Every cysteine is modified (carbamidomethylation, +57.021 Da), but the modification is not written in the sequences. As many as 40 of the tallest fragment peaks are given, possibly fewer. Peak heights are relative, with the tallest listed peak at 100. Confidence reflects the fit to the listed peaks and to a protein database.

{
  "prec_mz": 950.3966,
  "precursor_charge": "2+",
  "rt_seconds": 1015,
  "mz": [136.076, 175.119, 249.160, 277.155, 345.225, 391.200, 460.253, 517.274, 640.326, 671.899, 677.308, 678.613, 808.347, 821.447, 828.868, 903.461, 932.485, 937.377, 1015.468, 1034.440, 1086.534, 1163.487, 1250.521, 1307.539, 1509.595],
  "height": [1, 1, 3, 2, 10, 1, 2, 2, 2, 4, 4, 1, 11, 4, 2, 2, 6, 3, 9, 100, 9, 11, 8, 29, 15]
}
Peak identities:
136.076: imm Y
175.119: y(1)+
249.160: a(2)+
277.155: b(2)+
345.225: y(3)+
391.200: b(3)+
460.253: y(4)+
517.274: y(5)+
677.308: y(6)+
808.347: y(7)+
937.377: y(8)+
1034.440: y(9)+
1163.487: y(10)+
1250.521: y(11)+
1307.539: y(12)+
1509.595: y(14)+
Interpretation: IYNSDGSEPEMCGN[Deamidated]GIR, probability 99%
Modifications: deamidation on N14
Molecular formula: C76H118N22O31S2
Calculated mass: 1898.7775 Da
Precursor mass error: +0.6 ppm
Explained intensity: 84%
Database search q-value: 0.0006
Measured neutral mass: 1898.779 Da

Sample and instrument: Origin (species): Polytomella sp. SAG 198.80. Conditions of this sample: strain: SAG 198.80; material: cells; medium: HAP medium with acetate (1 gC/L); time: exponential growth phase. The protease used was trypsin. Data acquired on Q Exactive HF.